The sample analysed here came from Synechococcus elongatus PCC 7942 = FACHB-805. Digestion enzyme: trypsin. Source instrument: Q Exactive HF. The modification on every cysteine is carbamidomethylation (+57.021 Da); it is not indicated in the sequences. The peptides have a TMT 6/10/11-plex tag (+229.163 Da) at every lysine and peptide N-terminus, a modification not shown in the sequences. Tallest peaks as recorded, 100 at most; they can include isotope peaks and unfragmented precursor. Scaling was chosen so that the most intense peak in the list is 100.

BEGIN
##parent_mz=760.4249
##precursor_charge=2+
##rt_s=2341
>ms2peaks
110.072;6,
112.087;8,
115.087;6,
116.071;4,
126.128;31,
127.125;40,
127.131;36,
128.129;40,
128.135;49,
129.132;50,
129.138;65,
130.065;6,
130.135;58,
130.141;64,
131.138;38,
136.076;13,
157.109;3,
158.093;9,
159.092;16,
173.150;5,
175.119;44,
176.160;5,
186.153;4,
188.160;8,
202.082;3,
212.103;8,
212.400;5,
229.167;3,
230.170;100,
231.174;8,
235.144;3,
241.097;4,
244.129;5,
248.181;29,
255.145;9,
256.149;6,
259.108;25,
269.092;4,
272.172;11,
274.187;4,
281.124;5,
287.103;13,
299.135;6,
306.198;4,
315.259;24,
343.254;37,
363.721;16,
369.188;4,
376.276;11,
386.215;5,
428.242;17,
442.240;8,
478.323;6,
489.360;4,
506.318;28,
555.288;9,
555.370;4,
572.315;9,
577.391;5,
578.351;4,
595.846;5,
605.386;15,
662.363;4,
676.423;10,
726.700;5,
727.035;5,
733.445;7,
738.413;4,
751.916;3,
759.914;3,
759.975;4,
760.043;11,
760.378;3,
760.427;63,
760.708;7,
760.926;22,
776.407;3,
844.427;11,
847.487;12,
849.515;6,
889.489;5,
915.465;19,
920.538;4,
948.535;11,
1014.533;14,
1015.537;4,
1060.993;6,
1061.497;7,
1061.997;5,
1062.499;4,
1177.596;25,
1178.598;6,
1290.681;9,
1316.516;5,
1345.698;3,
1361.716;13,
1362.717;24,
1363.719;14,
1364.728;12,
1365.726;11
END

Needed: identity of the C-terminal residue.
That is arginine (R).

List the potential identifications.
1. LYVAGNTPNSVR | firm

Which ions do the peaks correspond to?
112.087 is immonium R-NH3, 126.128 is reporter ion, 127.125 is reporter ion, 127.131 is reporter ion, 128.129 is reporter ion, 128.135 is reporter ion, 129.132 is reporter ion, 129.138 is reporter ion, 130.135 is reporter ion, 130.141 is reporter ion, 131.138 is reporter ion, 136.076 is immonium Y, 157.109 is y1-H2O, 158.093 is y1-NH3, 175.119 is y1, 230.170 is tag ion, 231.174 is tag ion M+1, 274.187 is y2, 281.124 is int. PNS-H2O, 299.135 is int. PNS, 315.259 is a1, 343.254 is b1, 478.323 is a2, 506.318 is b2, 555.288 is y5-NH3, 572.315 is y5, 577.391 is a3, 605.386 is b3, 676.423 is b4, 733.445 is b5, 751.916 is p-NH3++, 760.427 is p++, 760.926 is p++ M+1, 844.427 is y8, 847.487 is b6, 915.465 is y9, 920.538 is a7, 948.535 is b7, 1014.533 is y10, 1015.537 is y10 M+1, 1177.596 is y11, 1178.598 is y11 M+1

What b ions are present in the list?
b1, b2, b3, b4, b5, b6 and b7.

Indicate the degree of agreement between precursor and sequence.
Calculated m/z: 760.4251; error: -0.3 ppm.

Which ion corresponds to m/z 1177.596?
mz=1177.596; ion=y11; description=the last 11 residues (YVAGNTPNSVR), charge 1+